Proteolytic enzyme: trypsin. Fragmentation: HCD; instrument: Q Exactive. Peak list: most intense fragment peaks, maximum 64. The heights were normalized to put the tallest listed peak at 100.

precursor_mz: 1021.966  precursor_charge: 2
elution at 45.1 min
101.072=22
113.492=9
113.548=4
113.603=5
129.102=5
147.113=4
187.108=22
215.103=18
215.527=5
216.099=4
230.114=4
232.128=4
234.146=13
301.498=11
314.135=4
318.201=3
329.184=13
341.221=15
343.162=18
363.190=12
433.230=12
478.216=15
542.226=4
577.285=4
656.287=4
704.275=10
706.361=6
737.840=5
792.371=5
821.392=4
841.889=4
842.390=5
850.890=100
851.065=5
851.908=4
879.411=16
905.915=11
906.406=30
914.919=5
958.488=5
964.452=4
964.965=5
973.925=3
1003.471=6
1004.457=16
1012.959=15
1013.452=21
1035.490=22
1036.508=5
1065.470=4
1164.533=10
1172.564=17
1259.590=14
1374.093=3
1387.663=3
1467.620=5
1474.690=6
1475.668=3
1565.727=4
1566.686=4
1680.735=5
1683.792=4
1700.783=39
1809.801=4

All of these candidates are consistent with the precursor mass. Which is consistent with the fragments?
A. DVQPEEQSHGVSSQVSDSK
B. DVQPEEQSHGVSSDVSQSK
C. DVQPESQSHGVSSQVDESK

Candidate C. Matching the b and y ions to the spectrum gives 11 for A, 11 for B and 25 for C.

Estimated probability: 99%
Fragment assignments: immonium Q at 101.072; y1-H2O at 129.102; y1 at 147.113; a2 at 187.108; b2 at 215.103; internal SQ at 216.099; y2 at 234.146; internal PES at 314.135; b3 at 343.162; y3 at 363.190; y4 at 478.216; y5 at 577.285; b6 at 656.287; y14++ at 737.840; y7 at 792.371; y16-H2O++ at 841.889; y16-NH3++ at 842.390; y16++ at 850.890; y8 at 879.411; y17-H2O++ at 905.915; y17-NH3++ at 906.406; y17++ at 914.919; y18++ at 964.452; parent-H2O++ at 1012.959; parent-NH3++ at 1013.452; y10 at 1035.490; b10 at 1065.470; b11 at 1164.533; y11 at 1172.564; y12 at 1259.590; y13 at 1387.663; y14 at 1474.690; b15 at 1565.727; b16 at 1680.735; y16 at 1700.783; b17 at 1809.801